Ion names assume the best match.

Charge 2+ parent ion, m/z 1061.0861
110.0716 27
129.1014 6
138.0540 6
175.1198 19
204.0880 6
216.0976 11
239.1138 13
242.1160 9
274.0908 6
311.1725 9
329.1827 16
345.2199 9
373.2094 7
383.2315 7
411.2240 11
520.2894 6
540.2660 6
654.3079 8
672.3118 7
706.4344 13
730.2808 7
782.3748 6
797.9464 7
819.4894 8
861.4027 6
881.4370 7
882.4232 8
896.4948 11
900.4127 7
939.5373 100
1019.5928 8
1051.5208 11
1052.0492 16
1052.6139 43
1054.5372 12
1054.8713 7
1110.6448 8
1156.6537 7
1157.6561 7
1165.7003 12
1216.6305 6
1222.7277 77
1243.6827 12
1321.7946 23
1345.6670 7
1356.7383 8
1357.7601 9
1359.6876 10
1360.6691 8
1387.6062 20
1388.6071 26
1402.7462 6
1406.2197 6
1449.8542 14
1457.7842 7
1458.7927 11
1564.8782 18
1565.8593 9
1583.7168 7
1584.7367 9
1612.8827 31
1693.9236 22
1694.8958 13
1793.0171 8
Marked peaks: y_1 at 175.1198, y_3 at 345.2199, y_8 at 939.5373, y_9 at 1052.6139, y_10 at 1165.7003, y_11 at 1222.7277, y_12 at 1321.7946, y_13 at 1449.8542, y_14 at 1564.8782, y_15 at 1693.9236, b_2 at 216.0976, b_3 at 329.1827, b_6 at 672.3118, b_3-H2O at 311.1725, b_4-NH3 at 411.2240, b_5-NH3 at 540.2660, b_6-H2O at 654.3079, b_7-H2O at 782.3748, b_8-H2O at 881.4370, b_8-NH3 at 882.4232
Sequence: QSLVEDQVGLLPQQLQAVR - almost certain
Modified residues: none
Formula: C92H157N27O30
Theoretical neutral mass: 2120.1590 Da
Precursor error: -0.6 ppm
Matched intensity: 49%
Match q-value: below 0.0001
Source protein: Sad1 and UNC84 domain containing 2 (SUN2, F6PTU3)
Protein's organism: Bos taurus
Order not fixed by the main ion series: Q1-S2, P12-Q16, A17-V18
Probably co-isolated: SC[Carbamidomethyl]RPNDVAC[Carbamidomethyl]VLDPVHTISHTVVSLPTFR, 3+, precursor 1059.87. Ions: y_4 at 520.2894, y_9 at 1019.5928, y_10 at 1156.6537, y_11 at 1243.6827, b_12 at 1387.6062

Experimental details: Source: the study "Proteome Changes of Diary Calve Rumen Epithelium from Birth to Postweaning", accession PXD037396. Material from Bos taurus was analysed. Recorded for this sample: strain: Holstein; material: rumen epithelium. The digest was prepared with trypsin. MS instrument: Q Exactive HF | fragmentation: HCD.